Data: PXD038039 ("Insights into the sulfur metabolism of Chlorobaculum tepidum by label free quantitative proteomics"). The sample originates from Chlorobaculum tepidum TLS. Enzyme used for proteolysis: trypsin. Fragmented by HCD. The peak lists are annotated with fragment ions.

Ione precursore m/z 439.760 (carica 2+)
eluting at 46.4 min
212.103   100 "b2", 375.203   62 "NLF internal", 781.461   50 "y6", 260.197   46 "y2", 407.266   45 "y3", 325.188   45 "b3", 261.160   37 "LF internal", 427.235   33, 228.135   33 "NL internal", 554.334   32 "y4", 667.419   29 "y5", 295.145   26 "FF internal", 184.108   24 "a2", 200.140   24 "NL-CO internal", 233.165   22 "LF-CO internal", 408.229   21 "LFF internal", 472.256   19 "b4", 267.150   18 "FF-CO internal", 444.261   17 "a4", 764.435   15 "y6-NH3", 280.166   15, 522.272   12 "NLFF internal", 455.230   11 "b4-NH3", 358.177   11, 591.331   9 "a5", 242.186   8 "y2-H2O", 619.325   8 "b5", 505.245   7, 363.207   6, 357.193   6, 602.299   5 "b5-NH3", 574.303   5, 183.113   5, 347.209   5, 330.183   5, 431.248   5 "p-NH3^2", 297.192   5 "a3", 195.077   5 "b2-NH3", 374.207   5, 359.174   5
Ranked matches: {"PNLFFLK": "very high"}
PTMs: none
Formula: C45H67N9O9
Intensity explained: 87%
Organism: Chlorobaculum tepidum
Order taken from the database: L6-K7